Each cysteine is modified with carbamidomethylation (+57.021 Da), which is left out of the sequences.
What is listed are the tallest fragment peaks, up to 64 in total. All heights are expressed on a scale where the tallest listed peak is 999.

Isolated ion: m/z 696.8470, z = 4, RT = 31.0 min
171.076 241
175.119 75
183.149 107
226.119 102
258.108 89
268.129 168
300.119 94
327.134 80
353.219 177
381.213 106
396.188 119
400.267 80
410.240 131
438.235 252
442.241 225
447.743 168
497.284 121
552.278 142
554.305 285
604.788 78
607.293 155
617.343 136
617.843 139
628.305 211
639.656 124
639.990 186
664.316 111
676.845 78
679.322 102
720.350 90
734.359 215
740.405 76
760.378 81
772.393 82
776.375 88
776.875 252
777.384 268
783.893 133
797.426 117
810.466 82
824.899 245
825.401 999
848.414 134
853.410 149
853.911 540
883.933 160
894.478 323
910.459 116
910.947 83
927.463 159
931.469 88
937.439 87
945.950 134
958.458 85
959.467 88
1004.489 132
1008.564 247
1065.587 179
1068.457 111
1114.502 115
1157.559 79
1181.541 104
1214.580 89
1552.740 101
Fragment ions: 853.911 -> y19-H2O^2+, 894.478 -> y10, 554.305 -> y6, 447.743 -> y10^2+, 607.293 -> b6, 945.950 -> b20^2+, 1004.489 -> y22^2+, 497.284 -> y5, 797.426 -> y9, 664.316 -> b7, 226.119 -> int GAP, 937.439 -> b20-NH3^2+, 910.947 -> y20-NH3^2+, 760.378 -> b16^2+, 740.405 -> y8, 175.119 -> y1
Shortlist:
1) GHNGLQGLP[Oxidation]GIAGHHGDQGAPGSVGPAGPR (0.35)
Observed mass: 2783.359 Da

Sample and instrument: Organism: Homo sapiens. Proteolysis was carried out with trypsin. Note that the data were acquired on Orbitrap Fusion Lumos with HCD fragmentation.